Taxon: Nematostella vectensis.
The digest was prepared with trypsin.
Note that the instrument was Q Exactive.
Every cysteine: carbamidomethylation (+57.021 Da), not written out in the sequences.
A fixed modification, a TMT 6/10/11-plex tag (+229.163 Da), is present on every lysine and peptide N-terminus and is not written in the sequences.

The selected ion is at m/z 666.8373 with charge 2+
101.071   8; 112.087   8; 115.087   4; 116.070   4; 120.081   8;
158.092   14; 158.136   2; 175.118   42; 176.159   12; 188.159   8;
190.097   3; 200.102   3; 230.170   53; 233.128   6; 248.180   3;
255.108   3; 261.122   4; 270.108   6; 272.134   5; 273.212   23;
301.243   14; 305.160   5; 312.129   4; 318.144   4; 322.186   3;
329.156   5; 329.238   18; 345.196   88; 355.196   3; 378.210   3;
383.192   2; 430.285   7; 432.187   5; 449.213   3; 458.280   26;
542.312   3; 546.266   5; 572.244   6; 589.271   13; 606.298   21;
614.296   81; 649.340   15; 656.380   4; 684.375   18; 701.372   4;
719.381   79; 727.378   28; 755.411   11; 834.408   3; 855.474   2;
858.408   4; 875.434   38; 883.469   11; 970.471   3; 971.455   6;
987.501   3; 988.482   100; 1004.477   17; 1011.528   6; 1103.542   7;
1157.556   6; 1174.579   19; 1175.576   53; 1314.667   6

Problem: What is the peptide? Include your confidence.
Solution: DPGDIPYGNR
Est. probability: 0.90

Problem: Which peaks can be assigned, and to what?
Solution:
| m/z | ion |
|---|---|
| 175.118 | y1 |
| 606.298 | y5 |
| 719.381 | y6 |
| 834.408 | y7 |
| 988.482 | y9 |
| 345.196 | b1 |
| 614.296 | b4 |
| 727.378 | b5 |
| 987.501 | b7 |
| 158.092 | y1-NH3 |
| 272.134 | y2-NH3 |
| 329.156 | y3-NH3 |
| 589.271 | y5-NH3 |
| 970.471 | y9-H2O |
| 971.455 | y9-NH3 |
| 233.128 | int PY-CO |
| 261.122 | int PY |
| 270.108 | int PGD |
| 318.144 | int PYG |
| 383.192 | int PGDI |
| 432.187 | int PYGN |
| 112.087 | R-NH3 immonium |
| 230.170 | cleaved tag |

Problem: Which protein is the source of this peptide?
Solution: Sushi domain-containing protein (NEMVEDRAFT_v1g98279, A7RZ29), residues 37 to 46.

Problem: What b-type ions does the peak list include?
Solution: b1, b4, b5 and b7.

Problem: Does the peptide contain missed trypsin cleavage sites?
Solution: No missed cleavages.

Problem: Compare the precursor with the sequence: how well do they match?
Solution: The calculated m/z equals 666.8409; accordingly, the error equals -5.4 ppm.